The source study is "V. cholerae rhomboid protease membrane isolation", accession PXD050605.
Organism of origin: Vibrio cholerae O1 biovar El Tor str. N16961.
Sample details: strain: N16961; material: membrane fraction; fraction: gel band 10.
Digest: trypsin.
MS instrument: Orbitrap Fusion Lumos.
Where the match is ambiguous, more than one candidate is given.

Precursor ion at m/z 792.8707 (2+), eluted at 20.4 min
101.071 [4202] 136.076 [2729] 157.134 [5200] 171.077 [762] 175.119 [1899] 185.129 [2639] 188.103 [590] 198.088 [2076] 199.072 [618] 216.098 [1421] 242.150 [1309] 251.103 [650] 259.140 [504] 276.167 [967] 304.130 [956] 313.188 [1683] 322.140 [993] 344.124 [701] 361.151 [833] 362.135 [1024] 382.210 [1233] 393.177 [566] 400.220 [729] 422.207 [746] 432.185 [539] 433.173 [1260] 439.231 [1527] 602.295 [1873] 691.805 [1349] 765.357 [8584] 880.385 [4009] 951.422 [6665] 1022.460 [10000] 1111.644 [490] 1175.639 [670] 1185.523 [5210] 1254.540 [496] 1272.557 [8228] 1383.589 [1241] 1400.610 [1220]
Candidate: ALQSYAADYYYTR (near certain)
Modified residues: none
Formula: C73H101N17O23
Theoretical neutral mass: 1583.7256 Da
Mass error: +0.8 ppm
Bonds covered: 11 of 12
Species: Vibrio cholerae
Matched peaks: y1 (175.12), y2 (276.17), y3 (439.23), y4 (602.30), y5 (765.36), y6 (880.39), y7 (951.42), y8 (1022.46), y9 (1185.52), y10 (1272.56), y11 (1400.61), b2 (185.13), b3 (313.19), b4 (400.22), y2-NH3 (259.14), y3-NH3 (422.21), y6-NH3^2 (432.19), y10-H2O (1254.54), y11-NH3 (1383.59), y11-H2O^2 (691.81), b4-H2O (382.21), a2 (157.13), internal QS-CO (188.10), internal QS-H2O (198.09), internal QS (216.10), internal LQ (242.15), internal SY (251.10), internal SYA-H2O (304.13), internal SYA (322.14), internal SYAA (393.18), imm. Q (101.07), imm. Y (136.08)